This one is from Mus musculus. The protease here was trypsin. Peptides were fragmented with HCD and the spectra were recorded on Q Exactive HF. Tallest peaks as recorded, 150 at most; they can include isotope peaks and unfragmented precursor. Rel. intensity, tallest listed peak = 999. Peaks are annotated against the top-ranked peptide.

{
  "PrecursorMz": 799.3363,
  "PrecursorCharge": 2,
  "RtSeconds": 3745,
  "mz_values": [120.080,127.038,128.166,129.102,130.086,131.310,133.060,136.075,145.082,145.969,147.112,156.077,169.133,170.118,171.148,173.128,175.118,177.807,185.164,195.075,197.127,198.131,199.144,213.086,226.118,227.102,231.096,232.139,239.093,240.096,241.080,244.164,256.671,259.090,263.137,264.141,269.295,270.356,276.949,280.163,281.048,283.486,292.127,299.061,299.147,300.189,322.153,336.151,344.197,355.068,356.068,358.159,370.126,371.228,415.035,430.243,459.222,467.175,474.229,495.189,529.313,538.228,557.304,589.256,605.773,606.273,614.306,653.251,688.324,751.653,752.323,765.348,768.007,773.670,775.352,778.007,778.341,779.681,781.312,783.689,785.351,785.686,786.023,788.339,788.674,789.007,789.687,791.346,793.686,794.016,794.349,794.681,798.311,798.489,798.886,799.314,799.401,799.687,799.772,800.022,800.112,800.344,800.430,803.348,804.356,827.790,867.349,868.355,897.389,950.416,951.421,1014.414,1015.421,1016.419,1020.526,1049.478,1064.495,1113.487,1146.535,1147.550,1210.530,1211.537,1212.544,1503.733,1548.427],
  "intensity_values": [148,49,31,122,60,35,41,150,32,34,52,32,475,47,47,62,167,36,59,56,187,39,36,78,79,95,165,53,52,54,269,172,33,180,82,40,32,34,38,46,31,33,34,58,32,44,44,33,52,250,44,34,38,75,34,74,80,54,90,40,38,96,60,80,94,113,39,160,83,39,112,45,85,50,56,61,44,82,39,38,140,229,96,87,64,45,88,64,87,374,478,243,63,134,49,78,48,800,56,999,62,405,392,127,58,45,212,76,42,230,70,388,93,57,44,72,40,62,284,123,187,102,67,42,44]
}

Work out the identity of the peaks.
{"175.118": "y1", "322.153": "y2", "538.228": "y4", "653.251": "y5", "752.323": "y6", "867.349": "y7", "1014.414": "y8", "1113.487": "y9", "1210.530": "y10", "605.773": "y10++", "259.090": "b2", "474.229": "y4-CH4SO", "589.256": "y5-CH4SO", "688.324": "y6-CH4SO", "803.348": "y7-CH4SO", "950.416": "y8-CH4SO", "1049.478": "y9-CH4SO", "1146.535": "y10-CH4SO", "241.080": "b2-H2O", "370.126": "b3-H2O", "467.175": "b4-H2O", "231.096": "a2", "344.197": "int. PVF", "459.222": "int. PVFD", "120.080": "Imm-F", "606.273": "y10++ 13C", "804.356": "y7-CH4SO 13C", "868.355": "y7 13C", "951.421": "y8-CH4SO 13C", "1015.421": "y8 13C", "1016.419": "y8 13C2", "1211.537": "y10 13C", "1212.544": "y10 13C2"}

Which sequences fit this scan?
EEEPVFDVDSEM[Oxidation]R
Match probability: 99%

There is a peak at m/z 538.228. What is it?
That's y4 at m/z 538.228, in other words the last 4 residues (SEMR), charge 1+.